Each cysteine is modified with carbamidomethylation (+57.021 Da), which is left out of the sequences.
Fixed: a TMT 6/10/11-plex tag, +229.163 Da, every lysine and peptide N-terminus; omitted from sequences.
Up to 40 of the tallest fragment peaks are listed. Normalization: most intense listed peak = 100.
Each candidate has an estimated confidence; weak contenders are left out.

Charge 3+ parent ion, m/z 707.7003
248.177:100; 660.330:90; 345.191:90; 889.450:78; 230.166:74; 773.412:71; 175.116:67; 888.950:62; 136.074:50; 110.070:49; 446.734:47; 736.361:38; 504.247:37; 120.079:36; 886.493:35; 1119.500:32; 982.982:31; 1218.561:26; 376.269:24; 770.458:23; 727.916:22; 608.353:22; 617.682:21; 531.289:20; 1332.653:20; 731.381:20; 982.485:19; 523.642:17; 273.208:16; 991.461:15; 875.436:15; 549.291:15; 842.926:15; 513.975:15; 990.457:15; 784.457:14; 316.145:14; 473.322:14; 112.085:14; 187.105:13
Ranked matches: {"N(+0.98)SVELLVEDRGNQVYR": "99%"}
Mods: deamidation on N1 | Elemental formula: C88[13C]4H150N25[15N]O31 | Share of listed intensity explained: 67% | Cleavages seen: 10 of 15 | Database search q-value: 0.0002 | Species: Mus musculus
Explained peaks: 112.085 (R-NH3 immonium), 136.074 (Y immonium), 175.116 (y1), 187.105 (internal SV), 230.166 (tag ion), 316.145 (internal SVE), 345.191 (b1), 446.734 (y7++), 504.247 (y8++), 531.289 (b3), 660.330 (b4), 731.381 (y12++), 736.361 (y6), 773.412 (b5), 842.926 (b13++), 875.436 (y7-NH3), 886.493 (b6), 888.950 (y15++), 889.450 (y15++ M+1), 990.457 (y8-NH3), 991.461 (y8-NH3 M+1), 1119.500 (y9-NH3), 1218.561 (y10-NH3)

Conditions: Sampled organism(s): Mus musculus. Conditions of this sample: run type: fraction series; material: striatum; mixed conditions: vehicle + L-dopa and sitagliptin + L-dopa; fraction: fraction 03. Protein digestion was performed with trypsin. Acquired on Orbitrap Exploris 240 with HCD.